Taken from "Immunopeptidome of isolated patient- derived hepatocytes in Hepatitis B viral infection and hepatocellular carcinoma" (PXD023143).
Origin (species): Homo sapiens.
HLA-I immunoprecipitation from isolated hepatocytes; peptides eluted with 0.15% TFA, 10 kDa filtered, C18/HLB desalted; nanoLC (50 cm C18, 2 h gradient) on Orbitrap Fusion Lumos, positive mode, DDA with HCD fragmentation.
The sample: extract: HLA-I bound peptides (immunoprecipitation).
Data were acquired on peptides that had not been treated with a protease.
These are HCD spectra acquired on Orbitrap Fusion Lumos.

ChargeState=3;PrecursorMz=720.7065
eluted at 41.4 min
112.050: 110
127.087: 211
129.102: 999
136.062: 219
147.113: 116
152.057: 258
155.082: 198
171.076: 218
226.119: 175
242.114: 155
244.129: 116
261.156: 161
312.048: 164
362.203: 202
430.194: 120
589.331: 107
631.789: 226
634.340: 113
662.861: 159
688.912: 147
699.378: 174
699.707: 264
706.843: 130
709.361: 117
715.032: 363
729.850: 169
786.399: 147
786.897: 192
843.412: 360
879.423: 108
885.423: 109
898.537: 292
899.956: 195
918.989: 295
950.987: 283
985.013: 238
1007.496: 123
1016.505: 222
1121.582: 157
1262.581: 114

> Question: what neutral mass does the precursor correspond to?
Taking the proton mass 1.00728 off the m/z and then multiplying by 3 gives 2159.098 Da.

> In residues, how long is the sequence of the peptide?
Number of residues: 19.

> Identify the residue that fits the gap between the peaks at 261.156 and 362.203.
Here the gap is 101.047, a match for threonine (T) with its residue mass of 101.048.

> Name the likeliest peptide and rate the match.
KMSM[Oxidation]ANRGQNQPVLNITNK
Match confidence: high, 95%

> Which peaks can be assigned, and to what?
147.113  y1+
261.156  y2+
362.203  y3+
589.331  y5+
898.537  y8+
950.987  y17++
1016.505  y18++
1262.581  b11+
631.789  b11++
729.850  b13++
786.399  b14++
843.412  b15++
899.956  b16++
1007.496  b18++
129.102  y1-H2O+
244.129  y2-NH3+
918.989  y17-CH4SO++
715.032  precursor-NH3+++
786.897  b14++ isotope